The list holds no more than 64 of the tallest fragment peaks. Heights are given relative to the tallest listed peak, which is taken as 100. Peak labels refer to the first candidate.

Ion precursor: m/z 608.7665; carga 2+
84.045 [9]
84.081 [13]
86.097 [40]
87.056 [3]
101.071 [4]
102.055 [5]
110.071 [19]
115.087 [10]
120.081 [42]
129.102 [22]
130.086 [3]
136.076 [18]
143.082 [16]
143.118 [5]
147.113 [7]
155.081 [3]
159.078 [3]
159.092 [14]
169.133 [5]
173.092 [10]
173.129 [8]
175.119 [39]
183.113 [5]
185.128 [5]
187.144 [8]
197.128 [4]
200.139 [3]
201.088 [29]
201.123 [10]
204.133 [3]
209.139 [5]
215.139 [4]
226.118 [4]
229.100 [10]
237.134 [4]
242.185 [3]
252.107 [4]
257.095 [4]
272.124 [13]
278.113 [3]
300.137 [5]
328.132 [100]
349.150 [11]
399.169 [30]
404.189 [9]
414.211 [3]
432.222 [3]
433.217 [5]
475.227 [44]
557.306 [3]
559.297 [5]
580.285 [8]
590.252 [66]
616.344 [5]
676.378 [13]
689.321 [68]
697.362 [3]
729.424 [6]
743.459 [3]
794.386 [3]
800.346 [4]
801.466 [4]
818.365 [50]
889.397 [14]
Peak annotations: y1 +R at 175.12 | y3 +ND at 404.19 | y4 +A at 475.23 | y5 +D at 590.25 | y6 +V at 689.32 | y7 +E at 818.37 | y8 +A at 889.40 | b2 +C(pyrocam)L at 257.10 | b3 +A at 328.13 | b4 +A at 399.17 | y7-H2O at 800.35 | a2 at 229.10 | a3 at 300.14 | internal-AA-CO at 115.09 | internal-AA at 143.08 | internal-AE-CO at 173.09 | internal-LA at 185.13 | internal-AE at 201.09 | internal-AAE at 272.12 | imm. E-H2O at 84.05 | imm. L/I at 86.10 | imm. N at 87.06 | imm. E at 102.06
Putative peptide: C(pyrocam)LAAEVDANDR 75%
Measured neutral mass: 1215.518 Da

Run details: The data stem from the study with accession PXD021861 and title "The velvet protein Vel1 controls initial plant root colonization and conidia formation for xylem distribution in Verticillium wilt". Species of origin: Verticillium dahliae JR2. The sample: strain: JR2; material: mycelium; medium: potato dextrose medium; time: 72 h growth; extract: GFP-Trap affinity pull-down. Enzyme used for proteolysis: trypsin. The mass spectrometer used for acquisition was Q Exactive HF. Processing: isotope clusters collapsed and converted to charge 1; other peaks left as measured.